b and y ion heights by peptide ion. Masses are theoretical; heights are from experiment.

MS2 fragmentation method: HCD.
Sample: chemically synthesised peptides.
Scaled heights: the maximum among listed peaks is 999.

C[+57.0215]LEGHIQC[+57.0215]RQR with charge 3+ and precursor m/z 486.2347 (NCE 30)
592.291 ... 999 [y9 2+]
527.770 ... 420 [y8 2+]
648.833 ... 180 [y10 2+]
499.259 ... 80 [y7 2+]
274.122 ... 60 [b2]
430.730 ... 60 [y6 2+]
175.119 ... 30 [y1]
374.188 ... 30 [y5 2+]
403.165 ... 20 [b3]
303.178 ... 10 [y2]

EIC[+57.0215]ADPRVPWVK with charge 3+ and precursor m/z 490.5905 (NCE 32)
441.271 ... 999 [y7 2+]
147.113 ... 130 [y1]
614.319 ... 120 [y10 2+]
246.181 ... 50 [y2]
534.303 ... 30 [y9 2+]
881.536 ... 30 [y7]
529.313 ... 20 [y4]
243.134 ... 10 [b2]
403.165 ... 10 [b3]

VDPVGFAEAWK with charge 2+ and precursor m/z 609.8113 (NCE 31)
502.764 ... 999 [y9 2+]
808.399 ... 709 [y7]
1004.520 ... 190 [y9]
907.467 ... 170 [y8]
147.113 ... 130 [y1]
215.103 ... 110 [b2]
312.155 ... 90 [b3]
604.309 ... 80 [y5]
333.192 ... 70 [y2]
404.229 ... 70 [y3]
751.377 ... 60 [y6]
533.272 ... 40 [y4]
560.277 ... 40 [y10 2+]
1119.547 ... 30 [y10]
411.224 ... 20 [b4]
454.237 ... 10 [y8 2+]

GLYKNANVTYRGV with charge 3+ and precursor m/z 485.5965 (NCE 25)
595.320 ... 999 [y5]
494.272 ... 759 [y4]
642.838 ... 639 [y11 2+]
761.394 ... 310 [b7]
171.113 ... 210 [b2]
694.388 ... 170 [y6]
298.164 ... 150 [y5 2+]
381.201 ... 140 [b7 2+]
647.351 ... 120 [b6]
561.307 ... 110 [y10 2+]
331.209 ... 70 [y3]
481.259 ... 50 [b9 2+]
860.462 ... 50 [b8]
347.698 ... 40 [y6 2+]
430.735 ... 40 [b8 2+]
993.511 ... 40 [y9]
247.640 ... 30 [y4 2+]
334.176 ... 20 [b3]
462.271 ... 20 [b4]
576.314 ... 20 [b5]
808.431 ... 20 [y7]
324.179 ... 10 [b6 2+]
879.468 ... 10 [y8]

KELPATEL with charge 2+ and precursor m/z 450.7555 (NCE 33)
132.102 ... 999 [y1]
371.229 ... 730 [b3]
539.319 ... 381 [b5]
640.366 ... 365 [b6]
769.409 ... 301 [b7]
258.145 ... 222 [b2]
468.282 ... 174 [b4]
530.282 ... 127 [y5]
234.644 ... 79 [b4 2+]

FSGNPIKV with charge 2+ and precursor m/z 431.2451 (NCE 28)
714.414 ... 999 [y7]
246.181 ... 699 [y2]
627.382 ... 679 [y6]
456.318 ... 619 [y4]
235.108 ... 509 [b2]
406.172 ... 210 [b4]
118.086 ... 100 [y1]
503.225 ... 90 [b5]
616.309 ... 80 [b6]
570.361 ... 60 [y5]
359.265 ... 40 [y3]
292.129 ... 20 [b3]
744.404 ... 20 [b7]
228.663 ... 10 [y4 2+]

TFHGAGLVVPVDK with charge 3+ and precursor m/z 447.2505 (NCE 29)
458.261 ... 999 [y4]
684.346 ... 539 [b7]
783.415 ... 450 [b8]
262.140 ... 340 [y2]
557.329 ... 270 [y5]
229.634 ... 250 [y4 2+]
571.262 ... 170 [b6]
361.208 ... 90 [y3]
386.182 ... 60 [b3]
147.113 ... 50 [y1]
514.241 ... 40 [b5]
279.168 ... 30 [y5 2+]
342.677 ... 20 [b7 2+]
443.204 ... 20 [b4]
882.483 ... 20 [b9]

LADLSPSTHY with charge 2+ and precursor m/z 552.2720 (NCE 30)
604.273 ... 999 [y5]
300.155 ... 959 [b3]
919.416 ... 849 [y8]
691.305 ... 809 [y6]
185.128 ... 509 [b2]
990.453 ... 350 [y9]
319.140 ... 290 [y2]
804.389 ... 260 [y7]
420.188 ... 120 [y3]
500.271 ... 80 [b5]
507.220 ... 80 [y4]
413.239 ... 70 [b4]
302.640 ... 30 [y5 2+]
346.156 ... 20 [y6 2+]

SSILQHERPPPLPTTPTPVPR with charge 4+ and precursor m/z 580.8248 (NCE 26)
678.375 ... 999 [b12 2+]
468.293 ... 859 [y4]
666.393 ... 709 [y6]
333.700 ... 460 [y6 2+]
827.949 ... 310 [b15 2+]
777.425 ... 230 [b14 2+]
951.501 ... 150 [b8]
234.650 ... 120 [y4 2+]
569.341 ... 120 [y5]
573.307 ... 100 [b10 2+]
384.224 ... 70 [y7 2+]
767.441 ... 70 [y7]
272.172 ... 60 [y2]
476.254 ... 50 [b8 2+]
483.274 ... 50 [y9 2+]
288.155 ... 40 [b3]
621.833 ... 40 [b11 2+]
1355.743 ... 40 [b12]
175.071 ... 30 [b2]
401.239 ... 30 [b4]
524.780 ... 30 [b9 2+]
529.298 ... 30 [b5]
795.400 ... 30 [b7]
175.119 ... 20 [y1]
371.240 ... 20 [y3]
382.540 ... 20 [b10 3+]
414.891 ... 20 [b11 3+]
518.619 ... 20 [b14 3+]
598.000 ... 20 [y16 3+]
726.902 ... 20 [b13 2+]
868.489 ... 20 [y8]
926.999 ... 20 [b17 2+]
618.335 ... 10 [b17 3+]
896.497 ... 10 [y16 2+]

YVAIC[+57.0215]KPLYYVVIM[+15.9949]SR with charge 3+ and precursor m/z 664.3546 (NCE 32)
1256.671 ... 999 [y10]
621.339 ... 749 [y5]
263.139 ... 729 [b2]
522.270 ... 519 [y4]
864.962 ... 519 [y14 2+]
720.407 ... 420 [y6]
865.456 ... 380 [b14 2+]
334.176 ... 360 [b3]
883.471 ... 350 [y7]
1108.586 ... 230 [b9]
772.902 ... 190 [y12 2+]
692.886 ... 170 [y11 2+]
175.119 ... 160 [y1]
1046.534 ... 160 [y8]
409.186 ... 150 [y3]
636.328 ... 110 [b10 2+]
829.444 ... 100 [y13 2+]
628.839 ... 80 [y10 2+]
1159.618 ... 80 [y9]
1271.649 ... 80 [b10]
262.151 ... 70 [y2]
914.497 ... 70 [y15 2+]
945.523 ... 70 [b8]
1384.766 ... 70 [y11]
447.260 ... 60 [b4]
735.386 ... 50 [b6]
311.173 ... 40 [y5 2+]
607.291 ... 30 [b5]
261.639 ... 20 [y4 2+]
832.439 ... 20 [b7]

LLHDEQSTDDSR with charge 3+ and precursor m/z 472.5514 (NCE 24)
492.205 ... 999 [y4]
593.253 ... 749 [y5]
680.285 ... 569 [y6]
262.151 ... 559 [y2]
377.178 ... 350 [y3]
736.362 ... 300 [b6]
368.685 ... 290 [b6 2+]
297.130 ... 190 [y5 2+]
608.304 ... 190 [b5]
412.201 ... 150 [b7 2+]
823.394 ... 120 [b7]
340.646 ... 90 [y6 2+]
479.261 ... 90 [b4]
364.234 ... 70 [b3]
595.239 ... 70 [y10 2+]
227.175 ... 60 [b2]
651.781 ... 60 [y11 2+]
304.656 ... 50 [b5 2+]
246.606 ... 40 [y4 2+]
462.725 ... 20 [b8 2+]
175.119 ... 10 [y1]
520.238 ... 10 [b9 2+]

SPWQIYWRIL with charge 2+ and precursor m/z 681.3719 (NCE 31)
863.514 ... 999 [y6]
750.430 ... 919 [y5]
991.572 ... 729 [y7]
1177.652 ... 480 [y8]
499.230 ... 420 [b4]
587.366 ... 350 [y4]
185.092 ... 330 [b2]
559.283 ... 260 [b8 2+]
371.171 ... 240 [b3]
637.856 ... 230 [y9 2+]
401.287 ... 220 [y3]
612.314 ... 160 [b5]
589.329 ... 100 [y8 2+]
615.825 ... 80 [b9 2+]
245.186 ... 50 [y2]
1117.558 ... 50 [b8]

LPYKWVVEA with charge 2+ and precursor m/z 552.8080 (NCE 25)
496.266 ... 999 [y8 2+]
886.519 ... 500 [b7]
508.284 ... 360 [b8 2+]
787.450 ... 200 [b6]
894.472 ... 200 [y7]
219.098 ... 180 [y2]
991.525 ... 160 [y8]
211.144 ... 100 [b2]
318.166 ... 70 [y3]
443.763 ... 70 [b7 2+]
1015.561 ... 70 [b8]
731.409 ... 50 [y6]
502.302 ... 30 [b4]
374.207 ... 20 [b3]
394.229 ... 20 [b6 2+]
603.314 ... 20 [y5]
688.382 ... 20 [b5]
447.740 ... 10 [y7 2+]